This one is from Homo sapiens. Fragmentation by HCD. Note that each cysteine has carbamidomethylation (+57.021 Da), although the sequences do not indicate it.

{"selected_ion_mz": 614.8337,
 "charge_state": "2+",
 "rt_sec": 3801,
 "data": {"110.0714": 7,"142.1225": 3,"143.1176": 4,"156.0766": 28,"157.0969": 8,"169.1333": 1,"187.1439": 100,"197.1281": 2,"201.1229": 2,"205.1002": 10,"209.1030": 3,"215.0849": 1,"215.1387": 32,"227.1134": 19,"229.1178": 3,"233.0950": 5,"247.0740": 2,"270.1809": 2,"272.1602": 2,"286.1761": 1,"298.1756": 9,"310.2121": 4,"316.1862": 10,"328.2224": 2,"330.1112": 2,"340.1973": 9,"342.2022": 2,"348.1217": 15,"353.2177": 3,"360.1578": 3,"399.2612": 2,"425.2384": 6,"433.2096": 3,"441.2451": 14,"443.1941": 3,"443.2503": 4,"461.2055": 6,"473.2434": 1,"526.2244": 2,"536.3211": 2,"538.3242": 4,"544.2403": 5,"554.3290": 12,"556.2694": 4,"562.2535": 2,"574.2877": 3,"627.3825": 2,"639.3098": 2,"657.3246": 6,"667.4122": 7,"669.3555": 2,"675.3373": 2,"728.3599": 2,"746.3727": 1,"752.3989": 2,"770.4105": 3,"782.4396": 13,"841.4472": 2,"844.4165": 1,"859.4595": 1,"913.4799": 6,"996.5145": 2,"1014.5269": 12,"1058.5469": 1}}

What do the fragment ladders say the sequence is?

The precursor has m/z 614.8337 and charge 2+, which gives a neutral mass of 1227.653 Da.

y series, C-terminal end first, starting from the mass of water plus a proton (19.018):
y1 156.0766: +137.0588 = H
y2 227.1134: +71.0368 = A
y3 340.1973: +113.0839 = L/I
y4 441.2451: +101.0478 = T
y5 554.3290: +113.0839 = L/I
y6 667.4122: +113.0832 = L/I
y7 782.4396: +115.0274 = D
y8 913.4799: +131.0403 = M
y9 1014.5269: +101.0470 = T
Interval from the last y ion to the full peptide (MH+): 214.13 = a gap that could be L/I + T

b ions: N-terminus first, starting mass one proton (1.007):
b2 215.1387: +214.1314 = a gap that could be L/I + T
b3 316.1862: +101.0475 = T
b5 562.2535: +246.0673 = a gap that could be D + M
b6 675.3373: +113.0838 = L/I

Combined: (214.1314 Da)TMDLLTLAH. These steps give only the mass of each gap. I and L are not distinguished.

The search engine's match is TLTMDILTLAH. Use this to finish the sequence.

TL weighs 214.132, for the gap of 214.1314.
Calculated mass 1227.653 Da; observed 1227.653 Da.

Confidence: 0.99
Fragment assignments: y1 156.0766 | y2 227.1134 | y3 340.1973 | y4 441.2451 | y5 554.3290 | y6 667.4122 | y7 782.4396 | y8 913.4799 | y9 1014.5269 | b2 215.1387 | b3 316.1862 | b5 562.2535 | b6 675.3373 | y2-H2O 209.1030 | y5-H2O 536.3211 | y9-H2O 996.5145 | b2-H2O 197.1281 | b3-H2O 298.1756 | b5-H2O 544.2403 | b6-H2O 657.3246 | b7-H2O 770.4105 | a2 187.1439 | int. DI-CO 201.1229 | int. TM-CO 205.1002 | int. TM-H2O 215.0849 | int. DI 229.1178 | int. TM 233.0950 | int. MD 247.0740 | int. TLA 286.1761 | int. ILT-H2O 310.2121 | int. ILT 328.2224 | int. TMD-H2O 330.1112 | int. DIL 342.2022 | int. TMD 348.1217 | int. MDI 360.1578 | int. LTLA 399.2612 | int. DILT 443.2503 | int. LTMD 461.2055 | int. MDIL 473.2434 | imm H 110.0714